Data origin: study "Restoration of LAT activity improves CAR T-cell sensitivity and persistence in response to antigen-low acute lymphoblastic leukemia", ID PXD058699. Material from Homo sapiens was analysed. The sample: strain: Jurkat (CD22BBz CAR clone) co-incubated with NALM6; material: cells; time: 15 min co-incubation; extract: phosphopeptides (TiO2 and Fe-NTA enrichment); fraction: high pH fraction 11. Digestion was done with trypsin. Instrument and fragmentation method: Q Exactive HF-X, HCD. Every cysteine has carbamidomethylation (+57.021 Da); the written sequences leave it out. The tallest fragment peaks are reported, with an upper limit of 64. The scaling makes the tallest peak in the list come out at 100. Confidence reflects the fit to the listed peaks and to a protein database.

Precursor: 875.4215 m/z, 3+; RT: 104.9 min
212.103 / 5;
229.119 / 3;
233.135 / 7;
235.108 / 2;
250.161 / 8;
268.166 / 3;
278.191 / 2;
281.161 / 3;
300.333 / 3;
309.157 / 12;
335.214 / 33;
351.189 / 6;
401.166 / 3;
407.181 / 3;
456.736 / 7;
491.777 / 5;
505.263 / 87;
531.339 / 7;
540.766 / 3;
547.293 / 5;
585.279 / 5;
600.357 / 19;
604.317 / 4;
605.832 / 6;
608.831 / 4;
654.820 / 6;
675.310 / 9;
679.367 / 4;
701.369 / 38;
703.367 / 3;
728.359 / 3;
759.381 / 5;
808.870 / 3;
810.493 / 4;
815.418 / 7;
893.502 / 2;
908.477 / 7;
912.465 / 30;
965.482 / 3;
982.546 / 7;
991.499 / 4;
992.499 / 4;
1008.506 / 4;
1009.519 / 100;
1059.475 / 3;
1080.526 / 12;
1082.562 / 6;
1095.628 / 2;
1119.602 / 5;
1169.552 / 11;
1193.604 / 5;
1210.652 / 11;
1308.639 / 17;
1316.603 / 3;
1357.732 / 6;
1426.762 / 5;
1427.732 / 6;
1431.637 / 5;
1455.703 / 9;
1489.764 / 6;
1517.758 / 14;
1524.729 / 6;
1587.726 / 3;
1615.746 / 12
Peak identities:
278.191 → y2 +PR[Label:13C(6)]
335.214 → y3 +G
547.293 → y5 +PD
604.317 → y6 +G
701.369 → y7 +P
351.189 → y7(2+)
815.418 → y8 +N
912.465 → y9 +P
456.736 → y9(2+)
1009.519 → y10 +P
505.263 → y10(2+)
1169.552 → y11 +C
585.279 → y11(2+)
1316.603 → y12 +F
1431.637 → y13 +D
250.161 → b2 +SR[Label:13C(6)]
531.339 → b5 +PAL
908.477 → b8 +S[Phospho]PL
965.482 → b9 +G
1080.526 → b10 +D
540.766 → b10(2+)
1193.604 → b11 +I
1308.639 → b12 +D
654.820 → b12(2+)
1455.703 → b13 +F
728.359 → b13(2+)
1615.746 → b14 +C
991.499 → y10-H2O
992.499 → y10-NH3
233.135 → b2-NH3
600.357 → b6-H3PO4
810.493 → b8-H3PO4
982.546 → b10-H3PO4
491.777 → b10-H3PO4(2+)
1095.628 → b11-H3PO4
1210.652 → b12-H3PO4
605.832 → b12-H3PO4(2+)
1357.732 → b13-H3PO4
679.367 → b13-H3PO4(2+)
1517.758 → b14-H3PO4
759.381 → b14-H3PO4(2+)
212.103 → internal PN
229.119 → internal DI
268.166 → internal PLG
309.157 → internal PPN
401.166 → internal GDID
Call: SR[Label:13C(6)]PALS[Phospho]PLGDIDFCPPNPGPDGPR[Label:13C(6)]
ID confidence: near certain
PTMs: a heavy SILAC label on R2, phosphorylation on S6 and a heavy SILAC label on R24
Molecular formula: C98[13C]12H171N32O38PS
Backbone bonds with an ion: 16 of 23
Source protein: Proline-rich protein 12 (PRR12, Q9ULL5)
Location: 1130-1153